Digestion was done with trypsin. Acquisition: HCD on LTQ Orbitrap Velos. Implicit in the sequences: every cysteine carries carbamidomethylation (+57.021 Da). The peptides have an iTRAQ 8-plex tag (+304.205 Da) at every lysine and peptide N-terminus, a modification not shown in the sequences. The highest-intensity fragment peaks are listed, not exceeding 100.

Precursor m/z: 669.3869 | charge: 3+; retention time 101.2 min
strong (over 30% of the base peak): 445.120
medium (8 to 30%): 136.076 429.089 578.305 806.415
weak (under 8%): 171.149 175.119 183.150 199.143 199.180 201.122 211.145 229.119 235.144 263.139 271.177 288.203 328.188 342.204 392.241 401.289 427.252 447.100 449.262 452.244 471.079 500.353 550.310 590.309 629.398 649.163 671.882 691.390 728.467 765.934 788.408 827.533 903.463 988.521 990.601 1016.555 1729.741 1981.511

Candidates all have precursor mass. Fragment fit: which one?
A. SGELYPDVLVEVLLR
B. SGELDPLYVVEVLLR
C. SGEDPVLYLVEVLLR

Option B.

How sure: 0.99
Marked peaks: 136.08 [imm. Y], 175.12 [y1], 271.18 [y2-17], 288.20 [y2], 328.19 [int. VVE], 342.20 [int. EVL], 392.24 [b1], 401.29 [y3], 427.25 [int. VVEV], 449.26 [b2], 500.35 [y4], 550.31 [a3], 578.31 [b3], 629.40 [y5], 691.39 [b4], 728.47 [y6], 788.41 [b5-18], 806.42 [b5], 827.53 [y7], 903.46 [b6], 990.60 [y8], 1016.56 [b7]